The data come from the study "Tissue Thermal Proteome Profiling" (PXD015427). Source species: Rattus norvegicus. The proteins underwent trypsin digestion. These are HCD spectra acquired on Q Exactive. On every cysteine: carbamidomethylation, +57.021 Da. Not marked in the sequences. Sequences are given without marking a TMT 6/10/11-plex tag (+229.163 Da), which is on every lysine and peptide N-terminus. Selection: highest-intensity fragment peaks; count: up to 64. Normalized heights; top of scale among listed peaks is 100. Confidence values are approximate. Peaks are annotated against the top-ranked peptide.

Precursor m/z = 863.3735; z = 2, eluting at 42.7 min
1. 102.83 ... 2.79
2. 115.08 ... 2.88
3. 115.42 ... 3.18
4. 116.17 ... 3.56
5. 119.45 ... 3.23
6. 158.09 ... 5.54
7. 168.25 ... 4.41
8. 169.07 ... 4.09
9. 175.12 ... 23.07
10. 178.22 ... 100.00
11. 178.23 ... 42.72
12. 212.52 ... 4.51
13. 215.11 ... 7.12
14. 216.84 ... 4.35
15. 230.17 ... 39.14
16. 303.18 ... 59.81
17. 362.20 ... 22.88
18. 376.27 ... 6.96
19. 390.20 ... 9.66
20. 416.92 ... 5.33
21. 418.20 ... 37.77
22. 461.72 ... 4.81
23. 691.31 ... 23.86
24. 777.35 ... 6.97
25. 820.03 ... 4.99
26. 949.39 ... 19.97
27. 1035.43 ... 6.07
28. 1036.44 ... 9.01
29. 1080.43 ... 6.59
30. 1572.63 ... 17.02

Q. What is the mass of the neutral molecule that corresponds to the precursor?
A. (m/z − 1.00728) × 2 = 1724.732 Da.

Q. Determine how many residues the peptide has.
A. The peptide is 12 residues long.

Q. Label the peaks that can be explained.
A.
158.09  y1-NH3
175.12  y1
215.11  y2-NH3
230.17  tag ion
303.18  y3
362.20  a1
390.20  b1
418.20  y4
691.31  b3
777.35  y7
949.39  b5
1035.43  y9
1080.43  b6

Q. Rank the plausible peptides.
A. CWDEEMLDDAGR
Reliability: confident

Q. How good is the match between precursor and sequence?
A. Calculated m/z 863.3741 implies an error of -0.7 ppm.

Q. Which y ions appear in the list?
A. y1, y3, y4, y7 and y9.

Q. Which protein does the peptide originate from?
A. Aldehyde oxidase 3 (Aox3, Q5QE80), residues 483 to 494.